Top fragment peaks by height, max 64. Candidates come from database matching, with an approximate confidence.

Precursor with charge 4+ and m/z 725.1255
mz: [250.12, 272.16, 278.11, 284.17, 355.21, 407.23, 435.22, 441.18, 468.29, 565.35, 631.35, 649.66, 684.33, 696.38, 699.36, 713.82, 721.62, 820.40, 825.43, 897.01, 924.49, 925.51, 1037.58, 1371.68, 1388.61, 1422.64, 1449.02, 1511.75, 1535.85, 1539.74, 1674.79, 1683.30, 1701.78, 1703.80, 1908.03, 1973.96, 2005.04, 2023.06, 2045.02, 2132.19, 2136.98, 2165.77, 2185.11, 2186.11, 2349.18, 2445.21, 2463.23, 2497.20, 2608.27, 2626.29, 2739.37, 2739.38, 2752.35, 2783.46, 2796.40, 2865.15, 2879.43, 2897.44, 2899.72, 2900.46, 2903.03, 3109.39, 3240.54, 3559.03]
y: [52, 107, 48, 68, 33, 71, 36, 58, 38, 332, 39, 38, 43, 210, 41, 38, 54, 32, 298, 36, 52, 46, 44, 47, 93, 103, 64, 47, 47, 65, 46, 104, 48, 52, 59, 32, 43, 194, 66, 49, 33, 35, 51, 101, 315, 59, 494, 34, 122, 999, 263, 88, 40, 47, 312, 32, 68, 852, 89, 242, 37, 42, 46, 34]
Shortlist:
* TGLYNYYDDEKEKLQIVEMPLAHK: 90%
Formula: C131H201N31O41S; Precursor mass error: +14.2 ppm; Share of listed intensity explained: 73%; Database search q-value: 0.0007; Protein's organism: Homo sapiens
Peak identities: 284.17: y2, 355.21: y3, 468.29: y4, 565.35: y5, 696.38: y6, 825.43: y7, 924.49: y8, 1037.58: y9, 1535.85: y13, 897.01: y15²⁺, 1908.03: y16, 2023.06: y17, 2186.11: y18, 2349.18: y19, 2463.23: y20, 2626.29: y21, 2739.37: y22, 2796.40: y23, 272.16: b3, 435.22: b4, 1973.96: b16, 631.35: y11-NH3²⁺, 2005.04: y17-H2O, 2445.21: y20-H2O, 2608.27: y21-H2O, 407.23: a4, 2897.44: parent, 250.12: int. YN-CO, 278.11: int. YN, 441.18: int. YNY

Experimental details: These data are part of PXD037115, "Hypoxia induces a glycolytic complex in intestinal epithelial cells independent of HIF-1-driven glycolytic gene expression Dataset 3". The origin of the sample is Homo sapiens. The study asks how hypoxia promotes glycolysis beyond HIF-1-driven transcription of glycolytic enzymes. Rate-limiting glycolytic enzymes were immunoprecipitated from Caco-2 intestinal epithelial cells kept in normoxia or hypoxia (1% O2), and their interactomes were analysed by mass spectrometry. The sample: strain: Caco-2; material: cells. The proteins were cleaved with trypsin. These spectra were measured on Q Exactive. The peak lists were processed by MaxQuant, which moves fragments of known charge to their 1+ m/z.